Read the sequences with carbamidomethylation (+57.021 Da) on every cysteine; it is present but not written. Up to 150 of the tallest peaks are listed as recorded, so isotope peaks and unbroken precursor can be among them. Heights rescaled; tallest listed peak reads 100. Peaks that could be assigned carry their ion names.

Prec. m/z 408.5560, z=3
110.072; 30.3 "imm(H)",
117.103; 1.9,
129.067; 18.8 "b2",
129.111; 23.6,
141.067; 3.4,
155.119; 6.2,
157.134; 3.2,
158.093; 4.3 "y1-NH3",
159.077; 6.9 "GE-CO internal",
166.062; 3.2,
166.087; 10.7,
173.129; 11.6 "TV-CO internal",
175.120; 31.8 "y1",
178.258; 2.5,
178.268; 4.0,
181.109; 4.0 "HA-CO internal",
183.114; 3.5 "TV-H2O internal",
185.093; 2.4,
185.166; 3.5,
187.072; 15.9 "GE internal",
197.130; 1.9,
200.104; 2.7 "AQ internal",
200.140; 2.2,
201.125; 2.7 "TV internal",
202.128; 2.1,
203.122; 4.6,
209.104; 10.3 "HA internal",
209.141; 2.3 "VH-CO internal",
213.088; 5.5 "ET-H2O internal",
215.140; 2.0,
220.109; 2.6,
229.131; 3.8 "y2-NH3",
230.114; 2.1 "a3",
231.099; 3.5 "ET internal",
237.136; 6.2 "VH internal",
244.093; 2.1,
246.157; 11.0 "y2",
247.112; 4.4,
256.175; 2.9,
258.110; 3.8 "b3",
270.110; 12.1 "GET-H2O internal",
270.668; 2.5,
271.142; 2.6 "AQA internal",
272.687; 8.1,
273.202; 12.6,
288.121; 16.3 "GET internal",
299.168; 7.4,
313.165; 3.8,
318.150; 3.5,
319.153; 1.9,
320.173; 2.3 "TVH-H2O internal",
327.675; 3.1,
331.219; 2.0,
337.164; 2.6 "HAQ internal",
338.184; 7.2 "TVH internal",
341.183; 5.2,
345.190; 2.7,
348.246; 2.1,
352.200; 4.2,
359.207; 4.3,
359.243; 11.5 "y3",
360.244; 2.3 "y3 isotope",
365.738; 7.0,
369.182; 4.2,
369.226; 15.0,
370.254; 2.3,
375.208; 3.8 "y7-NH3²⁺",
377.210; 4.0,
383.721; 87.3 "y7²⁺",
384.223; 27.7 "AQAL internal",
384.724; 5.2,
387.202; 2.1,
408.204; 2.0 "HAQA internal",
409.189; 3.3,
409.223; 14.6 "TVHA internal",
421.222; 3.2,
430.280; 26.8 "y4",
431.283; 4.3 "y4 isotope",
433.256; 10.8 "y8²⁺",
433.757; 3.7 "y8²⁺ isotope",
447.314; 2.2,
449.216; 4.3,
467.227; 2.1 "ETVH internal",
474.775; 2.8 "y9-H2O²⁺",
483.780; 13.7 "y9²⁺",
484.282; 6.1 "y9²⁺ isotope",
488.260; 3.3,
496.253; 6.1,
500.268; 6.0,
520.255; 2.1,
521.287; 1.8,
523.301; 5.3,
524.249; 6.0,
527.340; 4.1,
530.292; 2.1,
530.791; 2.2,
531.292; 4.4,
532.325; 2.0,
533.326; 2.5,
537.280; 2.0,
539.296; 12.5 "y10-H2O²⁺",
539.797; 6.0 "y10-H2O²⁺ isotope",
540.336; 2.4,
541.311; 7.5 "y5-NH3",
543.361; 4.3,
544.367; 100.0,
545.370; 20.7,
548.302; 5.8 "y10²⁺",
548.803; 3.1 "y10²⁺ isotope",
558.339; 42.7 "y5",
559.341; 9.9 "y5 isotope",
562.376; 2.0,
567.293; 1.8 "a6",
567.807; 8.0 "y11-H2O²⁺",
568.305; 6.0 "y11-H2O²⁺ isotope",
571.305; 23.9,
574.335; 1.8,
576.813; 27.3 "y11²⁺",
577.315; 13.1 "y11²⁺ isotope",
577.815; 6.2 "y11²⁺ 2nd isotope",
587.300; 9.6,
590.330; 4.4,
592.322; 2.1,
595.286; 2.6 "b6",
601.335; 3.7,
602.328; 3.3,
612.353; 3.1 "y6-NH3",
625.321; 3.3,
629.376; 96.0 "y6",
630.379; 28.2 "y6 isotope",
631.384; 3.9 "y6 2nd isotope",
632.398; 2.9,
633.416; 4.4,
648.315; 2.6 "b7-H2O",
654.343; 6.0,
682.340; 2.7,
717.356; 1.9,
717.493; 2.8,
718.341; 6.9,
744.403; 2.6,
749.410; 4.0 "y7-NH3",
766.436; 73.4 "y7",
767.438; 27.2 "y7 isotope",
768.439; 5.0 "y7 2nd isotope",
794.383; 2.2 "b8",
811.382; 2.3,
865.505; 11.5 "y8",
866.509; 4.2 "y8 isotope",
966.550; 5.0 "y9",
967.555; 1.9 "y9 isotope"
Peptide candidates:
#1 AGETVHAQALAR - 99%
Modifications: none
Elemental formula: C51H86N18O17
Mass error: +3.5 ppm
Explained intensity: 65%
Cleavages seen: 11 of 11
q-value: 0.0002
Precursor neutral mass: 1222.646 Da
Order taken from the database: none

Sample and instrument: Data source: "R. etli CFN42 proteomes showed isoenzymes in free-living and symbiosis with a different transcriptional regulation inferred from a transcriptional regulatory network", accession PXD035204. Derived from Rhizobium etli CFN 42. Sample details: strain: CFN42; material: bacteroids from root nodules; setting: symbiosis with Phaseolus vulgaris; time: 18 days post-inoculation. enzyme=trypsin. Recorded with HCD fragmentation (instrument: LTQ).